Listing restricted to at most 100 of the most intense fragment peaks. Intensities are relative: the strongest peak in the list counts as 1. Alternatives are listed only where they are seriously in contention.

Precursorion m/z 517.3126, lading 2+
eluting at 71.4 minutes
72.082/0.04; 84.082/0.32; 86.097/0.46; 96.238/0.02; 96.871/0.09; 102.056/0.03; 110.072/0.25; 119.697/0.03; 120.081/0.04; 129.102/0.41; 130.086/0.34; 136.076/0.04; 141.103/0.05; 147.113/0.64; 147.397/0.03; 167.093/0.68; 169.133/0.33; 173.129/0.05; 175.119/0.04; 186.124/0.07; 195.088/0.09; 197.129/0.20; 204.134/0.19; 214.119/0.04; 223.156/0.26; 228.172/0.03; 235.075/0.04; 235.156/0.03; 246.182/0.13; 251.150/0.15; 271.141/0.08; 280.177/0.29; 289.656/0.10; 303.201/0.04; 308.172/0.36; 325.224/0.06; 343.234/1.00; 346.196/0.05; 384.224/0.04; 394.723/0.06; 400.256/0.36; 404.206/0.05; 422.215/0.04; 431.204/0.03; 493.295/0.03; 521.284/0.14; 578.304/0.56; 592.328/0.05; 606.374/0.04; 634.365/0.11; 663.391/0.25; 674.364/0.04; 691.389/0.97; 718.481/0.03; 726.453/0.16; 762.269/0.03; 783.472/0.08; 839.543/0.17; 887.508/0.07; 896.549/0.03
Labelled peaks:
- 147.113: y1 +K
- 246.182: y2 +V
- 343.234: y3 +P
- 726.453: y7
- 839.543: y8 +I
- 308.172: b2 +H(cam)I
- 422.215: b3 +N
- 521.284: b4 +V
- 578.304: b5 +G
- 289.656: b5²⁺
- 691.389: b6 +I
- 346.196: b6²⁺
- 394.723: b7²⁺ +P
- 887.508: b8 +V
- 129.102: y1-H2O
- 130.086: y1-NH3
- 228.172: y2-H2O
- 325.224: y3-H2O
- 404.206: b3-H2O
- 674.364: b6-NH3
- 167.093: a1
- 280.177: a2
- 663.391: a6
- 169.133: internal-PV-CO
- 186.124: internal-NV-CO
- 197.129: internal-PV
- 214.119: internal-NV
- 271.141: internal-NVG
- 384.224: internal-INVG
- 72.082: Imm-V
- 84.082: Imm-K-NH3
- 86.097: Imm-L/I
- 110.072: Imm-H
Rank 1: H(cam)INVGIPVK
Confidence: medium, 80%
Runners-up: (cam)-HINVGIPVK (very low, 10%)
From protein: 5'-3' exoribonuclease 1 (XRN1, P22147)
Residues: 1014-1022
Protein's organism: Saccharomyces cerevisiae

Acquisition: Organism: Saccharomyces cerevisiae. The study asks how nucleocytoplasmic shuttling of the yeast mRNA decay factor Xrn1, imported by the karyopherin Kap120 through two nuclear localization sequences, controls mRNA synthesis and decay. Proteomics runs profile the interactome of FLAG-tagged Xrn1 purified from yeast. The sample: treatment: anti-FLAG pull-down (bait Xrn1-FLAG); extract: SDS-PAGE in-gel tryptic digest. Proteolysis: trypsin. The spectra come from Q Exactive, and fragmentation was by HCD.